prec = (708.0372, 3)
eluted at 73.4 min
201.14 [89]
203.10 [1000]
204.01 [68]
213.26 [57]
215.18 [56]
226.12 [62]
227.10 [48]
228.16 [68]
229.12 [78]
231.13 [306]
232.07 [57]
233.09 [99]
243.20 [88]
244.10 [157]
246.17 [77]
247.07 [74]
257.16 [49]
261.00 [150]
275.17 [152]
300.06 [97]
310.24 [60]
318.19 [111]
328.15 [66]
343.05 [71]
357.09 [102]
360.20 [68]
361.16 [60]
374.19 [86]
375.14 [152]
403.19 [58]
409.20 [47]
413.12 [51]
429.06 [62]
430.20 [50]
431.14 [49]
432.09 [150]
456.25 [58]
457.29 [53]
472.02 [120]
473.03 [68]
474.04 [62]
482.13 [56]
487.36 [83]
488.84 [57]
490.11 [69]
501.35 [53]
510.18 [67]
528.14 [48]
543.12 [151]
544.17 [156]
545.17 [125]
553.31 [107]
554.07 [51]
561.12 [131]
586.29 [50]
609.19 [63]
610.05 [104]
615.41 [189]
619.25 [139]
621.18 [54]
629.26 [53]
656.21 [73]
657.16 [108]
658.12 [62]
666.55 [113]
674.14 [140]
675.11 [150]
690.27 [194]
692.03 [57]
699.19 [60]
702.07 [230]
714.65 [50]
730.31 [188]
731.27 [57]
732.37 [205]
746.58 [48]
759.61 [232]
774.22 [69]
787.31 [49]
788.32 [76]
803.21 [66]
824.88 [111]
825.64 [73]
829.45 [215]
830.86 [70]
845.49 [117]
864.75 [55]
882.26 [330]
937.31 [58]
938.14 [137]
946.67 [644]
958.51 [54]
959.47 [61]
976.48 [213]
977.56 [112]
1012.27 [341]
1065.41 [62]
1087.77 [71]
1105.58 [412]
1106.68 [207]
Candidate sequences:
1) VMENMDAIIEFVDQLVKK - high
PTMs: none; Formula: C94H156N22O29S2; Theoretical neutral mass: 2121.0850 Da; Share of listed intensity explained: 49%; Bonds covered: 15 of 17; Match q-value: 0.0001; Organism: Bacillus subtilis; Neutral mass: 2121.090 Da; Residues the ladder does not order: D6-A7
Explained peaks: 203.10 (a2); 946.67 (y16++); 1105.58 (y9); 1012.27 (y17++); 882.26 (y15++); 231.13 (b2); 759.61 (y13++); 829.45 (y7); 976.48 (y8); 1106.68 (y9 isotope); 615.41 (y5); 730.31 (y6); 244.10 (y4++); 275.17 (y2); 675.11 (y17+++); 666.55 (y11++); 977.56 (y8 isotope); 824.88 (y14++); 553.31 (y9++); 610.05 (y10++); 374.19 (y3); 487.36 (y4); 774.22 (b7-NH3); 360.20 (b3); 959.47 (y8-NH3); 731.27 (y6 isotope); 958.51 (y8-H2O); 257.16 (y2-H2O)

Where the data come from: This sample is of Bacillus subtilis subsp. subtilis NCIB 3610 = ATCC 6051 = DSM 10 origin. The sample: strain: NCIB 3610; material: pellicle biofilm cells; time: 28 h. Protease for the digest: trypsin. Fragmentation used: HCD. MS2 resolution: low (0.5 m/z tolerance).